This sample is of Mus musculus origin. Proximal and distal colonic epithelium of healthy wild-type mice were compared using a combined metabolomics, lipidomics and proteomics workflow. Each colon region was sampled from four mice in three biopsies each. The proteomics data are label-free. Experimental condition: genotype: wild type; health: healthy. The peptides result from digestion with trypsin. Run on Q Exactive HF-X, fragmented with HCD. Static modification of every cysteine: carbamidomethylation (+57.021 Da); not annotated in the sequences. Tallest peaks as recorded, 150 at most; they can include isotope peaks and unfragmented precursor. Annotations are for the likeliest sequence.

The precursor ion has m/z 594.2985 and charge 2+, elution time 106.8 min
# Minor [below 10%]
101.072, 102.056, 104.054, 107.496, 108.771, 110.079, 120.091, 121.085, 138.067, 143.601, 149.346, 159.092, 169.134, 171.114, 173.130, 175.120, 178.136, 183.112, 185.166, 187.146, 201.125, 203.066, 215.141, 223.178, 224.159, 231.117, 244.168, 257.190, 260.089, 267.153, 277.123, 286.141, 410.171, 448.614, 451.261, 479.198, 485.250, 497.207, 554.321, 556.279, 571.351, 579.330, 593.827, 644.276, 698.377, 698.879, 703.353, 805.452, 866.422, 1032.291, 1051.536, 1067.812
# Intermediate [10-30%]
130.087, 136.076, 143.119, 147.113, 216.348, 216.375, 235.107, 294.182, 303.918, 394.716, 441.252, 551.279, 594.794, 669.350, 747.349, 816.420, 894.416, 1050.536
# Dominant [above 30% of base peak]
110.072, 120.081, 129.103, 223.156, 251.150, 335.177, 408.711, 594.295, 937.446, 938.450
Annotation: 147.11 -> y1 +K | 294.18 -> y2 +F | 441.25 -> y3 +F | 556.28 -> y4 +D | 703.35 -> y5 +F | 937.45 -> y7 +SF | 1050.54 -> y8 +I | 251.15 -> b2 +HI | 485.25 -> b4 +SF | 747.35 -> b6 +FD | 894.42 -> b7 +F | 129.10 -> y1-H2O | 130.09 -> y1-NH3 | 223.16 -> a2 | 866.42 -> a7 | 594.30 -> parent²⁺ | 173.13 -> int IS-CO | 183.11 -> int IS-H2O | 201.13 -> int IS | 235.11 -> int SF | 410.17 -> int FFD | 497.21 -> int SFFD | 110.07 -> imm(H) | 120.08 -> imm(F) | 121.09 -> imm(F) 13C | 224.16 -> a2 13C | 594.79 -> parent²⁺ 13C | 938.45 -> y7 13C | 1051.54 -> y8 13C
Sequence: HISFFDFFK
Match confidence: 99%
Monoisotopic mass: 1186.5811 Da; Protein: Protein O-glucosyltransferase 2 (Poglut2, Q9JHP7); Precursor neutral mass: 1186.582 Da